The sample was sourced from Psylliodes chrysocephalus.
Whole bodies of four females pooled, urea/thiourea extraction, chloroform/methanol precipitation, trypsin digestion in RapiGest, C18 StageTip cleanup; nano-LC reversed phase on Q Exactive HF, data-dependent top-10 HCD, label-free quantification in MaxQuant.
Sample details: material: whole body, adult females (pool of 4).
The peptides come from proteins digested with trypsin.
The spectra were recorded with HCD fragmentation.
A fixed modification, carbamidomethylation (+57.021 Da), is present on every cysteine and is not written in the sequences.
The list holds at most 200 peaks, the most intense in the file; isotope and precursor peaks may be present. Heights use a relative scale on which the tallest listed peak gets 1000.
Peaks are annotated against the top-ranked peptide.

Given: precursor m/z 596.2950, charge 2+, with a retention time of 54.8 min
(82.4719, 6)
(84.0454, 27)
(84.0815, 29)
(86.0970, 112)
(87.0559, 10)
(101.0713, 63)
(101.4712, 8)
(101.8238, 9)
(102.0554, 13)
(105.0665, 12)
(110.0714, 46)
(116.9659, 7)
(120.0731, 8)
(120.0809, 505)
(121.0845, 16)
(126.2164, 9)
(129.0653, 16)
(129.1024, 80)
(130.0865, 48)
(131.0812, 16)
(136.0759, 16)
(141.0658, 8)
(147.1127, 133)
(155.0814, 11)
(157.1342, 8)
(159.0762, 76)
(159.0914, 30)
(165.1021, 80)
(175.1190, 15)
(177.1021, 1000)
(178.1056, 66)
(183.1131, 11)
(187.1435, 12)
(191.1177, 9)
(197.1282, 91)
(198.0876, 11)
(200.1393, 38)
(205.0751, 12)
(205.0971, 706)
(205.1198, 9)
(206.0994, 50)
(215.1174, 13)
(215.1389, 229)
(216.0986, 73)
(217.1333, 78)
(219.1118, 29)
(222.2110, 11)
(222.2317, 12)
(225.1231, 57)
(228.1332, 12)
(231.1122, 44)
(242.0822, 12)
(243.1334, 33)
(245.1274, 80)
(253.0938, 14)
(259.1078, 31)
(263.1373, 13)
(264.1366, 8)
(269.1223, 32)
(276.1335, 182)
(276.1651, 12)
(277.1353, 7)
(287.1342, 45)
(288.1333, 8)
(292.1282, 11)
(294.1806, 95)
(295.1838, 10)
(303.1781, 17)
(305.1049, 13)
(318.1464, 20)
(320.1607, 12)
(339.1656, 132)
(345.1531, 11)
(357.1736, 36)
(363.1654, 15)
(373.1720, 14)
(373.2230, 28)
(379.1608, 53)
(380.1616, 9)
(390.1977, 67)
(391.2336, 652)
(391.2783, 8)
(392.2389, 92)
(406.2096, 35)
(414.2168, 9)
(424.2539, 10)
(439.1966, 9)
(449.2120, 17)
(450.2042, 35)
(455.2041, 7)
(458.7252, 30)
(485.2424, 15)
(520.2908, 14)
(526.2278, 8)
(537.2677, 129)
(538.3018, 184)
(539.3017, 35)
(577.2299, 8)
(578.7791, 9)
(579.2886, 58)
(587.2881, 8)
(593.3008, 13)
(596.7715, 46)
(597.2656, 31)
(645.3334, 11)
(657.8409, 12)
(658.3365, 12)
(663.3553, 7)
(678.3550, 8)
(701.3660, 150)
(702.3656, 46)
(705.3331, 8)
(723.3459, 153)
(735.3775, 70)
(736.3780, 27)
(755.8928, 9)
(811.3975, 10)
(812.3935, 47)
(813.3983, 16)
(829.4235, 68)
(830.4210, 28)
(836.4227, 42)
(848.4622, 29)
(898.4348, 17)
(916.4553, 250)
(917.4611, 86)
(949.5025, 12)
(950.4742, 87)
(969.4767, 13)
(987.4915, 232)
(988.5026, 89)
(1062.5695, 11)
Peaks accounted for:
ion	m/z
immonium Q-NH3	84.05
immonium K-NH3	84.08
immonium Q	101.07
immonium F	120.08
immonium F isotope	121.08
y1-H2O	129.10
y1-NH3	130.09
int(AS-CO)	131.08
immonium Y	136.08
int(AS-H2O)	141.07
y1	147.11
int(AS)	159.08
a2	177.10
a2 isotope	178.11
int(FA-CO)	191.12
int(SQ-H2O)	198.09
b2	205.10
b2 isotope	206.10
int(SQ)	216.10
int(FP-CO)	217.13
int(FA)	219.11
int(FP)	245.13
int(ASQ-H2O)	269.12
b3	276.13
b3 isotope	277.14
int(ASQ)	287.13
int(QY)	292.13
y2	294.18
y2 isotope	295.18
b4-H2O	345.15
b4	363.17
y3-H2O	373.22
int(SQY)	379.16
int(SQY) isotope	380.16
y3	391.23
y3 isotope	392.24
int(QYF)	439.20
y8-H2O^2	485.24
y4-H2O	520.29
int(SQYF)	526.23
y4	538.30
y4 isotope	539.30
prec-H2O^2	587.29
y5	701.37
y5 isotope	702.37
y6-NH3	812.39
y6-NH3 isotope	813.40
y6	829.42
y6 isotope	830.42
y7	916.46
y7 isotope	917.46
y8-H2O	969.48
y8	987.49
y8 isotope	988.50
Best candidate: GFASQYFPFK [99%]
Molecular formula: C60H78N12O14 | Theoretical neutral mass: 1190.5760 Da | Precursor mass error: -0.5 ppm | Share of listed intensity explained: 71% | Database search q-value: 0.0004 | Protein match: Sodium/potassium-transporting ATPase subunit beta-2 (PSYICH_LOCUS624, A0A9P0CGP9) | Protein positions: 257-266 | Species: Psylliodes chrysocephalus
Probable co-eluting peptide: EINLWFNEK (2+), giving b2 243.13, b3 357.17, y3 390.20, y4 537.27, y5 723.35, y7 950.47